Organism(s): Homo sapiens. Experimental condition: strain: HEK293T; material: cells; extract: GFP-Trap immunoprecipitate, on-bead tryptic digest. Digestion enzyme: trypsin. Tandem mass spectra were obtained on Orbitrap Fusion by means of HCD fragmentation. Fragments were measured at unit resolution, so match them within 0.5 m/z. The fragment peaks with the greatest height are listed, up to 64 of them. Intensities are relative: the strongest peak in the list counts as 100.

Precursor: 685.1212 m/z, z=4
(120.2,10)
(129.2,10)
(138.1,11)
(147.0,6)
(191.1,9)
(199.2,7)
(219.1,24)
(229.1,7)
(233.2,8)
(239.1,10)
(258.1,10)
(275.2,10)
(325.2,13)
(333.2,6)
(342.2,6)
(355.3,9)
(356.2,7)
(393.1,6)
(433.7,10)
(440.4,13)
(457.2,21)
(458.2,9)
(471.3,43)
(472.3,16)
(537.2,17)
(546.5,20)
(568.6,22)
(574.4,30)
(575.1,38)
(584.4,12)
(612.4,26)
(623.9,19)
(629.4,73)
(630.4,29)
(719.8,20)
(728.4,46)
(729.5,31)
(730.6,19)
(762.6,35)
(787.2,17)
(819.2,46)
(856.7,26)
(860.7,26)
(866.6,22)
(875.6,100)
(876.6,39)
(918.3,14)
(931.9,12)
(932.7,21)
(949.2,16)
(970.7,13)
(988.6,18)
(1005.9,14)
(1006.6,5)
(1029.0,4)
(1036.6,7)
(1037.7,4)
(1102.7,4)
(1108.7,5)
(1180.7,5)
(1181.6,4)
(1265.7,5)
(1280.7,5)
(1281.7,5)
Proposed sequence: AM(+15.99)HTPKPSVGEEKDIIIFVGTPVQK (confident)
PTMs: oxidation on M2; Chemical formula: C123H201N31O37S; Calculated mass: 2736.4520 Da; Error: +1.3 ppm; Share of listed intensity explained: 57%; Bonds covered: 13 of 24; Protein match: Proliferation marker protein Ki-67 (MKI67, P46013); Location: 1295-1319; Protein's organism: Homo sapiens
Matched peaks: 120.2: immonium F, 129.2: y1-H2O, 138.1: y2 2+, 147.0: y1, 191.1: a2, 219.1: b2, 229.1: b4 2+, 258.1: y2-NH3, 275.2: y2, 433.7: b8 2+, 457.2: b4, 458.2: b4 M+1, 471.3: y4, 472.3: y4 M+1, 546.5: b15 3+, 612.4: y6-NH3, 629.4: y6, 630.4: y6 M+1, 728.4: y7, 762.6: b14 2+, 819.2: b15 2+, 866.6: b16-H2O 2+ or b8, 875.6: y8 or b16 2+, 931.9: b17 2+, 970.7: y9-H2O, 988.6: y9, 1005.9: b18 2+, 1280.7: b12